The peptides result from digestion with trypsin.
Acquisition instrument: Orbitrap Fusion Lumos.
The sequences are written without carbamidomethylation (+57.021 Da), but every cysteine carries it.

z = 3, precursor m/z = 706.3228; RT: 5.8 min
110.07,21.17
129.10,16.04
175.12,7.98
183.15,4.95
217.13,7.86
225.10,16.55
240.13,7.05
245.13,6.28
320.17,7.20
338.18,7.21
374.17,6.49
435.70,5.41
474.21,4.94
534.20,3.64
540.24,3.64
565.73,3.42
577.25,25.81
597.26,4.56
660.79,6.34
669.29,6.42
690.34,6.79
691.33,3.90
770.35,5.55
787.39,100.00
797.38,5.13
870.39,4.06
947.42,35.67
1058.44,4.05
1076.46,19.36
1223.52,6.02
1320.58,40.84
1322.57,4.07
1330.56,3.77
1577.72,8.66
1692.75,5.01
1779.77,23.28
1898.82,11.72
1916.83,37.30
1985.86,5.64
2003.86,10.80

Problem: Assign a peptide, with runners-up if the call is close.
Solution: LSHSDEKPFECPICNQR (confident, 99%)

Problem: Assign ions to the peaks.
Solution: {"175.12": "y1", "577.25": "y4", "690.34": "y5", "787.39": "y6", "947.42": "y7", "474.21": "y7++", "1076.46": "y8", "1223.52": "y9", "1320.58": "y10", "660.79": "y10++", "1577.72": "y12", "1692.75": "y13", "1779.77": "y14", "1916.83": "y15", "2003.86": "y16", "338.18": "b3", "540.24": "b5", "669.29": "b6", "797.38": "b7", "1330.56": "b11", "770.35": "y6-NH3", "1058.44": "y8-H2O", "1898.82": "y15-H2O", "1985.86": "y16-H2O", "320.17": "b3-H2O", "217.13": "internal PF-CO", "225.10": "internal SH", "245.13": "internal PF", "374.17": "internal PFE", "534.20": "internal PFEC", "110.07": "immonium H"}

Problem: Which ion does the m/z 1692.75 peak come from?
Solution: Assignment for m/z 1692.75: y13, i.e. the last 13 residues (DEKPFECPICNQR), charge 1+.

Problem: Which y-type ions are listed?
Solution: y1, y4, y5, y6, y7, y8, y9, y10, y12, y13, y14, y15 and y16.

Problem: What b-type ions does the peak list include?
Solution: b3, b5, b6, b7 and b11.

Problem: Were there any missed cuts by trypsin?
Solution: No, none.